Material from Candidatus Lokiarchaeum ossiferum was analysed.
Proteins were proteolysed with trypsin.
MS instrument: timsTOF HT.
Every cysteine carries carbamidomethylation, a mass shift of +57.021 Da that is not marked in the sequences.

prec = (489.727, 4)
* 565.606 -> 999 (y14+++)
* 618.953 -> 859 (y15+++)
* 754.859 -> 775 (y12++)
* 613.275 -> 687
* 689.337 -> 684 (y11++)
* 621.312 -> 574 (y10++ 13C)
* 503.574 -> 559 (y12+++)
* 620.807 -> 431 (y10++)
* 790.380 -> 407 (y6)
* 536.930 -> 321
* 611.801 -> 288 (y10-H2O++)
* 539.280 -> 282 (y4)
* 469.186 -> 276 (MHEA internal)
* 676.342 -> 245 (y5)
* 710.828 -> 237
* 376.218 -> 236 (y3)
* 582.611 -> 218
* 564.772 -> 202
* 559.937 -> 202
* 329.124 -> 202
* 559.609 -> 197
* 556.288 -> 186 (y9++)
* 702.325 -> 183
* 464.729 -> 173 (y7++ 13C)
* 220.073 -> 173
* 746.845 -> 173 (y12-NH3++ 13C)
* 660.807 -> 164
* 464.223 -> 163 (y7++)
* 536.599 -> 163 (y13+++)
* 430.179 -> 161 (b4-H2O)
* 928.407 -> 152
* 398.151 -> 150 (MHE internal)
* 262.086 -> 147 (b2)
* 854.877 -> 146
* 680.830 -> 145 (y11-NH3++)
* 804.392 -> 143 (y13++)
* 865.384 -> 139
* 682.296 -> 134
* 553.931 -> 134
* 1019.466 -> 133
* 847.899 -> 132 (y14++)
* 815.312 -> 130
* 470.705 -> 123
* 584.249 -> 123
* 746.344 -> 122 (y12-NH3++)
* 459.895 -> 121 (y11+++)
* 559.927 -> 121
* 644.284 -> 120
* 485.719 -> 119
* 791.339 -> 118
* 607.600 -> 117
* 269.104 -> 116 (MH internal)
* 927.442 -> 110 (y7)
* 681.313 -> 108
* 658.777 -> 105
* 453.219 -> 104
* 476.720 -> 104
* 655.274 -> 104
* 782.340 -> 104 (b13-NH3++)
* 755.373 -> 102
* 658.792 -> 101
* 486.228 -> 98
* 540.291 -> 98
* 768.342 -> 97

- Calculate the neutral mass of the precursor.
  Subtract 1.00728 from the m/z and multiply the result by 4: 1954.879 Da.

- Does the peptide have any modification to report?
  No, nothing to report.

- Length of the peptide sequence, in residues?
  Number of residues: 16.

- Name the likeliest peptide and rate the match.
  TCSVMHEALHNHYTQK
Estimated probability: 99%
Also possible: none

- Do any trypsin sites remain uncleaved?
  There are none.

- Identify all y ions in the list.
  y3, y4, y5, y6, y7, y9, y10, y11, y12, y13, y14 and y15.

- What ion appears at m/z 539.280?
  That peak, m/z 539.280, is y4: the last 4 residues (YTQK), charge 1+.

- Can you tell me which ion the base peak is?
  The signal at m/z 565.606 is annotated y14+++: the last 14 residues (SVMHEALHNHYTQK), charge 3+.